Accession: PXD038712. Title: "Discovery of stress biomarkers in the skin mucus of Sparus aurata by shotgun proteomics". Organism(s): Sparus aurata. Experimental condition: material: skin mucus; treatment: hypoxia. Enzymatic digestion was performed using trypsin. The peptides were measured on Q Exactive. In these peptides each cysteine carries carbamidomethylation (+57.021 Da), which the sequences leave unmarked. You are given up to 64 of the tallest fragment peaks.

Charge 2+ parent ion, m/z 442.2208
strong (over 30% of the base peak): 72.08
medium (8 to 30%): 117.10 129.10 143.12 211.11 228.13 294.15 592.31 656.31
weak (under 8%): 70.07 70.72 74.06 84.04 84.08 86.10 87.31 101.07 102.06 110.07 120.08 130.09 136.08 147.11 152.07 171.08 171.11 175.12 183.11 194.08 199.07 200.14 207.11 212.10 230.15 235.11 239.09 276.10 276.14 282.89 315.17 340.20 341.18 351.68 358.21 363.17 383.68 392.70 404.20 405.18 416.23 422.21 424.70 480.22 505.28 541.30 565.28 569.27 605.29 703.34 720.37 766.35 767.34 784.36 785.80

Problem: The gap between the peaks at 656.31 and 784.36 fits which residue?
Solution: Measured gap 128.05 versus residue mass 128.06: a match to glutamine (Q).

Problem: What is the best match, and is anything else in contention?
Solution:
#1 VQSFQM[Oxidation]K (confident)

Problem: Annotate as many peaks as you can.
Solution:
mz,ion
147.11,y1+
294.15,y2+
422.21,y3+
569.27,y4+
656.31,y5+
784.36,y6+
228.13,b2+
315.17,b3+
129.10,y1-H2O+
130.09,y1-NH3+
230.15,y2-CH4SO+
276.14,y2-H2O+
358.21,y3-CH4SO+
404.20,y3-H2O+
405.18,y3-NH3+
505.28,y4-CH4SO+
592.31,y5-CH4SO+
720.37,y6-CH4SO+
766.35,y6-H2O+
767.34,y6-NH3+
383.68,y6-H2O++
211.11,b2-NH3+
200.14,a2+
207.11,internal SF-CO
235.11,internal SF
276.10,internal QM[Oxidation]
363.17,internal QSF
72.08,Imm-V
84.04,Imm-Q-NH3
84.08,Imm-K-NH3
101.07,Imm-Q
120.08,Imm-F